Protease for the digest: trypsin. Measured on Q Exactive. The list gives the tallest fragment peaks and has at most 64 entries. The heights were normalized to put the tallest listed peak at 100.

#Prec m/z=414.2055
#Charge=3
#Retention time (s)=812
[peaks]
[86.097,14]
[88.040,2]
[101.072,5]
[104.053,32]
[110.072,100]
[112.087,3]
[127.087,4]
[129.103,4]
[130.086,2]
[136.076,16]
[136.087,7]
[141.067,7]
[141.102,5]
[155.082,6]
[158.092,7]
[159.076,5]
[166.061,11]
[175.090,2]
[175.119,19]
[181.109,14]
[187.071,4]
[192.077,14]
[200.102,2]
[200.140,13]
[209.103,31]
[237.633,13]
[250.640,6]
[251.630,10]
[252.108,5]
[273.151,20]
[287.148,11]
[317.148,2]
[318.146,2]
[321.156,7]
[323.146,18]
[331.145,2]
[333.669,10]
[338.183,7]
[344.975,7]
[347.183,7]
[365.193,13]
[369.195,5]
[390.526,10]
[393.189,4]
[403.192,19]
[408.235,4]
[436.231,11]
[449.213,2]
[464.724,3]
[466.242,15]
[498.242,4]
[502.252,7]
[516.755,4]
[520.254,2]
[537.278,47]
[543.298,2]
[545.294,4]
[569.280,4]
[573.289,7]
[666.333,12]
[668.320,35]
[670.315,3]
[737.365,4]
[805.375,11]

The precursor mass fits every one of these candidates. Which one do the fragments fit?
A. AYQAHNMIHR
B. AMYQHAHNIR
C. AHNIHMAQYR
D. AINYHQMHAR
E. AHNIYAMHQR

Option C. How many b and y ions match? 1 for A, 1 for B, 13 for C, 1 for D and 7 for E.

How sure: almost certain
Explained peaks:
imm(L/I) 86.097
imm(Q) 101.072
imm(M) 104.053
imm(H) 110.072
imm(R-NH3) 112.087
imm(Y) 136.076
y1-NH3+ 158.092
y1+ 175.119
a2+ 181.109
AQ internal 200.102
b2+ 209.103
HN internal 252.108
b5++ 287.148
y2-NH3+ 321.156
b3+ 323.146
MAQ internal 331.145
y2+ 338.183
HNI internal 365.193
y9+++ 390.526
y6++ 403.192
a4+ 408.235
b4+ 436.231
y3-NH3+ 449.213
y3+ 466.242
HNIH internal 502.252
y8++ 516.755
y4-NH3+ 520.254
y4+ 537.278
a5+ 545.294
b5+ 573.289
y5+ 668.320
y6+ 805.375